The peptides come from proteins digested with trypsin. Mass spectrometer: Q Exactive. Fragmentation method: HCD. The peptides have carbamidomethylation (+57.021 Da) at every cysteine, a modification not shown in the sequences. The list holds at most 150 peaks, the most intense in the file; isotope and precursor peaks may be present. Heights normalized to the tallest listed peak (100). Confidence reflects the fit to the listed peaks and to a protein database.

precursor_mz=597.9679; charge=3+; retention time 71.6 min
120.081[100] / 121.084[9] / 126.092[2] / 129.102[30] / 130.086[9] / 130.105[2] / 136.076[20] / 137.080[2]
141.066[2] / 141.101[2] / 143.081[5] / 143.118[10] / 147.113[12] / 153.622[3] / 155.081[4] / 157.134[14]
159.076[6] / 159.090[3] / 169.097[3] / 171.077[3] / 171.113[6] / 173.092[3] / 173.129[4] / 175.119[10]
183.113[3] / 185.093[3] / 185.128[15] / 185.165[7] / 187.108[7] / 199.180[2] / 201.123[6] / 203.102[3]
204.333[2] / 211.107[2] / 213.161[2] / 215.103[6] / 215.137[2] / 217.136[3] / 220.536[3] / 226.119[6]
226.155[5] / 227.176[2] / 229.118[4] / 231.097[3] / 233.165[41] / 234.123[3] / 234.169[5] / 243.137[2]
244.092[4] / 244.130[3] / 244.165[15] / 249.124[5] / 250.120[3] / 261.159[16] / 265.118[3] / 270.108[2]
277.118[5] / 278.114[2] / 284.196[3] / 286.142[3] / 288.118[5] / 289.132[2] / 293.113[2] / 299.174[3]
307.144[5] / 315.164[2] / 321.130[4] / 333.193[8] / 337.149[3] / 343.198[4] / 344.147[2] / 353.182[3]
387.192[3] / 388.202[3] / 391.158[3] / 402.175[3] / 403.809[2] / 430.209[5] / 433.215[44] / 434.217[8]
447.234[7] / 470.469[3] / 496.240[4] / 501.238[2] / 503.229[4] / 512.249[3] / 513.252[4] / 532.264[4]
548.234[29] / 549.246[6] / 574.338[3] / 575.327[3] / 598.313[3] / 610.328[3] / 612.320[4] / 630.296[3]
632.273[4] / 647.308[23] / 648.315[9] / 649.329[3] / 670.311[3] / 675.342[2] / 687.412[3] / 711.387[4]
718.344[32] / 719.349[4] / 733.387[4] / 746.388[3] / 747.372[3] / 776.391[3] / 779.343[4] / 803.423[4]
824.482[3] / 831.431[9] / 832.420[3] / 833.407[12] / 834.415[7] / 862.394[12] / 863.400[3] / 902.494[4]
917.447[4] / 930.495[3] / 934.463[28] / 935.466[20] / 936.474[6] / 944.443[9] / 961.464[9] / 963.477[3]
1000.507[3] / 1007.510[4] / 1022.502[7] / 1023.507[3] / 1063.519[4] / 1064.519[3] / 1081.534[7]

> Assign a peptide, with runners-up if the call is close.
VDKNEFEVLAVDGNSR
How sure: high

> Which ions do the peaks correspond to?
Imm-F = 120.081 | y4 = 433.215 | y7 = 718.344 | y6 = 647.308 | b7 = 862.394 | y1 = 175.119 | b8-NH3 = 944.443 | y8 = 831.431 | Imm-F isotope = 121.084 | b8 = 961.464 | y6 isotope = 648.315 | y4 isotope = 434.217 | a2 = 187.108 | b2 = 215.103 | y7 isotope = 719.349 | b3 = 343.198 | int NEF = 391.158 | b7 isotope = 863.400 | int AVD = 286.142 | y9 = 930.495 | int VLA = 284.196
Likely interfering peptide: IFTGEVTNWK [z=2] - y1 = 147.113 | b2 = 261.159 | y2 = 333.193 | y3 = 447.234 | y6 = 776.391 | y8 = 934.463 | y9 = 1081.534